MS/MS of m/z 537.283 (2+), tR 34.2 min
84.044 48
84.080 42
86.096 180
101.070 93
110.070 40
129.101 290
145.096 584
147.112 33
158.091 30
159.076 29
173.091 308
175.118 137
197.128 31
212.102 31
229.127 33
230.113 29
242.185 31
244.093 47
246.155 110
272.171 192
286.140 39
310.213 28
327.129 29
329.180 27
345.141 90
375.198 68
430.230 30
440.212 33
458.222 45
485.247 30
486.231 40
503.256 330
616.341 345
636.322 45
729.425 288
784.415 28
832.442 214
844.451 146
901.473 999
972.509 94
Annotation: 84.044 = imm(E-H2O), 86.096 = imm(L/I), 101.070 = imm(Q), 145.096 = a2, 158.091 = y1-NH3, 173.091 = b2, 175.118 = y1, 212.102 = b3-H2O, 229.127 = y2-NH3, 230.113 = b3, 244.093 = int(AGD), 246.155 = y2, 286.140 = int(GDL), 327.129 = b4-H2O, 345.141 = b4, 375.198 = y3, 430.230 = a5, 440.212 = b5-H2O, 458.222 = b5, 485.247 = y4-H2O, 486.231 = y4-NH3, 503.256 = y4, 616.341 = y5, 729.425 = y6, 844.451 = y7, 901.473 = y8, 972.509 = y9
Candidate peptides:
1. TAGDLIQEAR, almost certain
Modifications: none
Chemical formula: C44H76N14O17
Monoisotopic mass: 1072.5513 Da
Matched intensity: 80%
Cleavages seen: 9 of 9
Organism: Toxoplasma gondii
Observed mass: 1072.551 Da
Residues whose order the peaks leave open: none

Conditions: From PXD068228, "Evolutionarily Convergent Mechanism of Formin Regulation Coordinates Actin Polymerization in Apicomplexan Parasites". The sample derives from Toxoplasma gondii ME49. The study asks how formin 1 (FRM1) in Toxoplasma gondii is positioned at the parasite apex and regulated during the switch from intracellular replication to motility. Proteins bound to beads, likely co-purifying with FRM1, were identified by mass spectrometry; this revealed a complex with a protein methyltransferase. Recorded for this sample: strain: ME49; extract: in-gel tryptic digest. Enzymatic digestion was performed using trypsin. Acquisition instrument: Orbitrap Eclipse.